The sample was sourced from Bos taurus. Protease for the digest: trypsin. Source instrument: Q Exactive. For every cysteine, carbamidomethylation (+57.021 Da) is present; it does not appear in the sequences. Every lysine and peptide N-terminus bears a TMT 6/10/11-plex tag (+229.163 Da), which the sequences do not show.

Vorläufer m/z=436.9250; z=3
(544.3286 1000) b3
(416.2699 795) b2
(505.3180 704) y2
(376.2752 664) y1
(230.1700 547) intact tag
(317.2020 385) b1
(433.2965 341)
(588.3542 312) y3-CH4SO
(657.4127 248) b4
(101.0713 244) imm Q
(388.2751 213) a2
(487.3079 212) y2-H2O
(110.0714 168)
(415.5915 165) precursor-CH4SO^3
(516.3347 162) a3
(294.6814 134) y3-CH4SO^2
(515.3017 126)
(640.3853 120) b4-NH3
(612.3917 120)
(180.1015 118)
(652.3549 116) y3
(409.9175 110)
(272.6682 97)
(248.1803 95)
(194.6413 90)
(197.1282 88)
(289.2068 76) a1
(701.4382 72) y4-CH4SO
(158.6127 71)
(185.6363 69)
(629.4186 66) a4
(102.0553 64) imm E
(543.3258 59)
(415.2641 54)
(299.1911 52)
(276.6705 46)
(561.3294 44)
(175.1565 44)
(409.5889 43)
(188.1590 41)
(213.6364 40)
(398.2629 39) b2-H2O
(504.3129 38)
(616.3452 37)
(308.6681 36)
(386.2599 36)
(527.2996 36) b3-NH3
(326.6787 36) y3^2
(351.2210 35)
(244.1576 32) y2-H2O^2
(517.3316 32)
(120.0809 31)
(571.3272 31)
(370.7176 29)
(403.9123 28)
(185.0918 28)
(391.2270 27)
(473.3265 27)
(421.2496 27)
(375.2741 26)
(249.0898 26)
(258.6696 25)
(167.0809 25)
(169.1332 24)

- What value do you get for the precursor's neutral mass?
  That works out to 1307.753 Da: (m/z − 1.00728) × 3.

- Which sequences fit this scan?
  SVQLM(ox)EK
Reliability: near certain, 99%